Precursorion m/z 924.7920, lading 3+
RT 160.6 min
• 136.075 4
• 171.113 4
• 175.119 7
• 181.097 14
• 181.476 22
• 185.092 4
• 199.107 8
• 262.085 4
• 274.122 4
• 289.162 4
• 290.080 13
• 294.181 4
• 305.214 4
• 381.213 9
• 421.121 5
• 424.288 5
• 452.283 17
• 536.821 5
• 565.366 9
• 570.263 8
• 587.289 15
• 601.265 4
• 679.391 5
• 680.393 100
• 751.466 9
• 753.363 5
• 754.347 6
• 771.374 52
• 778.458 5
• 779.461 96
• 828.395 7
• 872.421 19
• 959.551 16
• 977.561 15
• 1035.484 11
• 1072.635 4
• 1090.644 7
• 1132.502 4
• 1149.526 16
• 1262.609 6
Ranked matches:
1) (tmtpro)-FIDVPTLC(cam)EMLNYTPSPSNNR 99%
Modified residues: a TMTpro tag on the N-terminus and carbamidomethylation on C8; Formula: C115[13C]7H191N29[15N]2O38S2; Calculated mass: 2771.3583 Da; Explained intensity: 90%; Protein: Mannose-6-phosphate isomerase (Mpi, Q924M7); Residues: 302-322
Fragment assignments:
- Imm-Y, 136.075
- int(PT-CO), 171.113
- y(1), 175.119
- int(PT-H2O), 181.097
- int(PS), 185.092
- int(PT), 199.107
- int(C(cam)E-CO), 262.085
- int(LC(cam)), 274.122
- y(2), 289.162
- int(C(cam)E), 290.080
- cleaved tag, 305.214
- int(C(cam)EM), 421.121
- a(1), 424.288
- b(1), 452.283
- b(2), 565.366
- y(5)-NH3, 570.263
- y(5), 587.289
- int(PTLC(cam)E), 601.265
- b(3), 680.393
- a(4), 751.466
- y(7)-H2O, 753.363
- y(7)-NH3, 754.347
- y(7), 771.374
- b(4), 779.461
- y(8), 872.421
- b(6)-H2O, 959.551
- b(6), 977.561
- y(9), 1035.484
- b(7)-H2O, 1072.635
- b(7), 1090.644
- y(10)-NH3, 1132.502
- y(10), 1149.526
- y(11), 1262.609

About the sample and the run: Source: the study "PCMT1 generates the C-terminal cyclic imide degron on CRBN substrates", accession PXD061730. Organisms in this study: Homo sapiens and Mus musculus. Experimental condition: run type: fraction series; material: hippocampus; tmt channels: wild type and Crbn knockout mice (4 each); fraction: 7. Digestion protease: trypsin. The mass spectrometer used was Orbitrap Eclipse, with HCD as the fragmentation method.